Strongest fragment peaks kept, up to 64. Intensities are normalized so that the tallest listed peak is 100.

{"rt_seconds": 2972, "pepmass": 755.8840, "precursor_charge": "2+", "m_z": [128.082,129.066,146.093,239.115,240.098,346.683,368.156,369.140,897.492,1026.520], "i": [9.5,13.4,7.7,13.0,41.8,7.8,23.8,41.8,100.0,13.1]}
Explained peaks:
m/z 897.492: y10
m/z 240.098: b2-NH3
m/z 369.140: b3-NH3
m/z 368.156: b3-H2O
m/z 1026.520: y11
m/z 239.115: b2-H2O
Candidate: QQEVEPGLGNGGLGR
Posterior probability: 60%

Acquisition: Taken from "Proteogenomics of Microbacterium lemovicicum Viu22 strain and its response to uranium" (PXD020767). The biological source of the sample is Microbacterium sp. LEw-1055. The enzyme used for digestion was trypsin. MS/MS acquired on Q Exactive HF.